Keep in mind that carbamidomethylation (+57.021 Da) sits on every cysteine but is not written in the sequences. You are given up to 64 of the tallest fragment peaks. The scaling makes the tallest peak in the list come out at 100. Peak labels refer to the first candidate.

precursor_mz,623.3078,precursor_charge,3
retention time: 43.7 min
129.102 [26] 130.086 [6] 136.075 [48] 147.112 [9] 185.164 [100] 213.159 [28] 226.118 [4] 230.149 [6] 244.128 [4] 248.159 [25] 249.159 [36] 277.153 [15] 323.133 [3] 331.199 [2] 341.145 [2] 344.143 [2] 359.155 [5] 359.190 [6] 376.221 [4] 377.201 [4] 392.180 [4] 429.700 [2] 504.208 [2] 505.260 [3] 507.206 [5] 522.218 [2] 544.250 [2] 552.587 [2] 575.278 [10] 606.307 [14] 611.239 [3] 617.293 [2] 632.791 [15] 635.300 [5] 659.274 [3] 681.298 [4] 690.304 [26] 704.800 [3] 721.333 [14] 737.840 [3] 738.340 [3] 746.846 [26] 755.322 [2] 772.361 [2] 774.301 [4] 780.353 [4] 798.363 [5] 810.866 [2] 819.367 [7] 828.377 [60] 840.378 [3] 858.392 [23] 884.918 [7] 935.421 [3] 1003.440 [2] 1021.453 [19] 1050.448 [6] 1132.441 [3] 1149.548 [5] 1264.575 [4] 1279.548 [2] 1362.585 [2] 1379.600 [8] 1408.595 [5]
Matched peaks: 147.112 [y1]; 248.159 [y2]; 377.201 [y3]; 505.260 [y4]; 606.307 [y5]; 721.333 [y6]; 858.392 [y7]; 429.700 [y7++]; 1021.453 [y8]; 1149.548 [y9]; 575.278 [y9++]; 1264.575 [y10]; 632.791 [y10++]; 1379.600 [y11]; 690.304 [y11++]; 746.846 [y12++]; 828.377 [y13++]; 552.587 [y13+++]; 884.918 [y14++]; 213.159 [b2]; 376.221 [b3]; 129.102 [y1-H2O]; 130.086 [y1-NH3]; 230.149 [y2-H2O]; 359.190 [y3-H2O]; 244.128 [y4-H2O++]; 840.378 [y7-H2O]; 1003.440 [y8-H2O]; 1362.585 [y11-NH3]; 681.298 [y11-H2O++]; 819.367 [y13-H2O++]; 737.840 [b12-NH3++]; 185.164 [a2]; 249.159 [int. IY-CO]; 277.153 [int. IY]; 344.143 [int. LDD]; 359.155 [int. DDK]; 392.180 [int. YLD]; 507.206 [int. YLDD]; 522.218 [int. DDKY]; 544.250 [int. DKYH]; 136.075 [immonium Y]; 738.340 [b12-NH3++ isotope]
Assignment: VIYLDDKYHDTQETK (confidence 99%)
Molecular formula: C83H126N20O29
Precursor mass error: +0.9 ppm
Neutral mass: 1866.902 Da
Residues the ladder does not order: none

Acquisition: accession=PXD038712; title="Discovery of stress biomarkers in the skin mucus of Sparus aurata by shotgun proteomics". The sample is from Sparus aurata. Sample details: material: skin mucus; treatment: hypoxia. For digestion, trypsin was used. Instrument | Q Exactive.